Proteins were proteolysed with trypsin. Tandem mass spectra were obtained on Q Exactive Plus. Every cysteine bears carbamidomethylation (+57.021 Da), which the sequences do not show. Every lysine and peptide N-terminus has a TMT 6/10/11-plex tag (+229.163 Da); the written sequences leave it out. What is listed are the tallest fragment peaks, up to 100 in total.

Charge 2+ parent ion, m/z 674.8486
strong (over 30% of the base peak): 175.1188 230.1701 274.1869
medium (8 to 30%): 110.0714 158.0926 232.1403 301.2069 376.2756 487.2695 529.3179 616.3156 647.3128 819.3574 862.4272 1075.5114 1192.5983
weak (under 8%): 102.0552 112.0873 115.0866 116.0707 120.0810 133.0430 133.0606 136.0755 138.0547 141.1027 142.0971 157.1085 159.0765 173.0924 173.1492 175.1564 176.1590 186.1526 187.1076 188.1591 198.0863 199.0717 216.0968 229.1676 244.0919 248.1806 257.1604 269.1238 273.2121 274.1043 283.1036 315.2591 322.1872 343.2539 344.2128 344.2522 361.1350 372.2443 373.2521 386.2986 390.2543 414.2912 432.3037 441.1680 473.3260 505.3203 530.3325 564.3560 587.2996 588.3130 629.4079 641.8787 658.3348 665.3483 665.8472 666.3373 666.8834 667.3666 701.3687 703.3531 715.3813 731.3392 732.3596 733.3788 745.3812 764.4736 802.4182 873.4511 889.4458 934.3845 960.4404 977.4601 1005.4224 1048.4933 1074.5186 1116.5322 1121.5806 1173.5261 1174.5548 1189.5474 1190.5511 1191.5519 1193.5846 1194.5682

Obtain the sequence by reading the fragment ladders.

Precursor (2+) at m/z 674.8486: neutral mass 1347.683 Da.

y fragments, read from the C-terminus, starting with one water and one proton (19.018):
y1 175.1188: +156.1010 = R
y2 274.1869: +99.0681 = V
y? 733.3788: +459.1919 = unidentified residues
y? 862.4272: +129.0484 = E
y? 977.4601: +115.0329 = a gap consistent with D
y? 1048.4933: +71.0332 = A
MH+ minus the last y ion: 300.20 = A with the terminal +229.16

With a proton (1.007) as the starting point, the b ladder from the N-terminus reads:
b1 301.2069: +300.1996 = A with the terminal +229.16
b2 372.2443: +71.0374 = A
b3 487.2695: +115.0252 = a gap consistent with D
b4 616.3156: +129.0461 = E
b5 715.3813: +99.0657 = V
b6 802.4182: +87.0369 = S
b7 889.4458: +87.0276 = S
b? 1075.5114: +186.0656 = possibly W, or A + D, or E + G (order not shown)
Gap from the last b ion to MH+ - H2O: 255.17 = possibly R + V (order not shown)

Partial sequence: AA[115.0252 Da]EVSS[186.0656 Da]VR.

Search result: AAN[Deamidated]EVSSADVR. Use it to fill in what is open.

Gap 115.0252 -> N[Deamidated] (115.027)
Gap 186.0656 -> AD (186.064)
Peptide mass: 1347.683 Da (calculated).

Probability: 99%
Marked peaks: 175.12 [y1]; 274.19 [y2]; 733.38 [y7]; 862.43 [y8]; 977.46 [y9]; 1048.49 [y10]; 301.21 [b1]; 372.24 [b2]; 487.27 [b3]; 616.32 [b4]; 715.38 [b5]; 802.42 [b6]; 889.45 [b7]; 1075.51 [b9]; 157.11 [y1-H2O]; 158.09 [y1-NH3]; 257.16 [y2-NH3]; 273.21 [a1]; 344.25 [a2]; 665.85 [precursor-H2O 2+]; 666.34 [precursor-NH3 2+]; 159.08 [SA internal]; 187.11 [VS internal]; 274.10 [SAD internal]; 361.14 [SSAD internal]; 102.06 [Imm-E]; 112.09 [Imm-R-NH3]; 230.17 [tag ion]